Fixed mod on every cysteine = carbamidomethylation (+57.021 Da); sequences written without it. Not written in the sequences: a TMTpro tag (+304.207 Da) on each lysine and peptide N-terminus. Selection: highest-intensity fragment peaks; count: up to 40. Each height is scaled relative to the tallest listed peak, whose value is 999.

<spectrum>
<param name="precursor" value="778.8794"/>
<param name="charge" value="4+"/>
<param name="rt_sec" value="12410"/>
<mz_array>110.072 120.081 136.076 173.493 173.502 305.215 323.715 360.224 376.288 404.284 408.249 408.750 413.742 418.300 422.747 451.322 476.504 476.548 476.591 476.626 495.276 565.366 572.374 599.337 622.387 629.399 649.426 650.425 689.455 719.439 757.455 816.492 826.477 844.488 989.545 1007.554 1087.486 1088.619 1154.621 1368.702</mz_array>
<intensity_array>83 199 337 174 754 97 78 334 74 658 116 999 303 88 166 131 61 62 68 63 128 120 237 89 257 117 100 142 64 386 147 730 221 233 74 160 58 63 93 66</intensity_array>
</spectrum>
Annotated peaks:
y1 +K: 451.322
y3 +GG: 565.366
y4 +G: 622.387
y5 +P: 719.439
y5(2+): 360.224
y6 +P: 816.492
y6(2+): 408.750
b1 +V: 404.284
b3 +PA: 572.374
b4 +G: 629.399
b5 +Q: 757.455
b6 +S: 844.488
b7 +Y: 1007.554
b8 +F: 1154.621
b6-18: 826.477
b7-18: 989.545
a1: 376.288
imm. F: 120.081
imm. Y: 136.076
tag ion: 305.215
Putative IDs:
1. VPAGQSYFVDFGSTECSCPPGGGK	near certain
Elemental formula: C124[13C]14H208N30[15N]4O43S2; Share of listed intensity explained: 67%; Backbone bonds with an ion: 12 of 23; Protein match: Fibulin-2 (Fbln2, P37889); Residues whose order the peaks leave open: P2-A3, V9-C18

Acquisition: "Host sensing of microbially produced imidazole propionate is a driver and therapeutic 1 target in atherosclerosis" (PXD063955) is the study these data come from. Organism of origin: Mus musculus. The sample was digested using trypsin. For these measurements the instrument was Orbitrap Fusion and fragmentation was done by HCD.